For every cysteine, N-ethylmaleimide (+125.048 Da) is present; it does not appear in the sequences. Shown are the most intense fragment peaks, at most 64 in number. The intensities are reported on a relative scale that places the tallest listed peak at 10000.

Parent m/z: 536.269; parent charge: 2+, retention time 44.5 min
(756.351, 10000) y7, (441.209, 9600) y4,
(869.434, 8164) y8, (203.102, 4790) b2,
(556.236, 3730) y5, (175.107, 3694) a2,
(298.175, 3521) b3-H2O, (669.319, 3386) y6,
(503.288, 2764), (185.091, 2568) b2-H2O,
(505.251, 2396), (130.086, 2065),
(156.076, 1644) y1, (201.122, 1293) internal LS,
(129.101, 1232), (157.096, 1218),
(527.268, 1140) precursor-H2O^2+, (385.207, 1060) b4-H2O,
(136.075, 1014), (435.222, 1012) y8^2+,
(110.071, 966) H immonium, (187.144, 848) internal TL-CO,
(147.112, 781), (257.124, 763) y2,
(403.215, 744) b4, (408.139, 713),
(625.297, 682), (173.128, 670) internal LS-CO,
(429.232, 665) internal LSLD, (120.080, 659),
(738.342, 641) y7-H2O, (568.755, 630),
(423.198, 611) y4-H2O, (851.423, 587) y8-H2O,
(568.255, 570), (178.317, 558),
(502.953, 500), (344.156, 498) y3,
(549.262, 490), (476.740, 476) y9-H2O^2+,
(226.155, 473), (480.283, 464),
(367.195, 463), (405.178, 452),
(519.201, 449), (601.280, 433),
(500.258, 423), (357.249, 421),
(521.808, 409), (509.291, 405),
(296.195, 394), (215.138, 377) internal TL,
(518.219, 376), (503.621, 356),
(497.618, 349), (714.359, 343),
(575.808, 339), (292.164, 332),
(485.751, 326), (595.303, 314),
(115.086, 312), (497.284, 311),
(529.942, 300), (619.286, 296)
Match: TTLSLDPSTH
Chance of being right: 0.99
Mods: none; Molecular formula: C45H74N12O18; Backbone bonds with an ion: 8 of 9; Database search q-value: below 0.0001; Measured neutral mass: 1070.523 Da; Cleavage: one end was not made by the enzyme

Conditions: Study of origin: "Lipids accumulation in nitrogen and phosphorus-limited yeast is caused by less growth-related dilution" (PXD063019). Species in the dataset: Yarrowia lipolytica and Rhodotorula toruloides. Conditions of this sample: strain: IFO0880; material: cells; method: label-free data-dependent acquisition, Orbitrap Fusion Lumos. The enzyme used for digestion was trypsin. These are HCD spectra.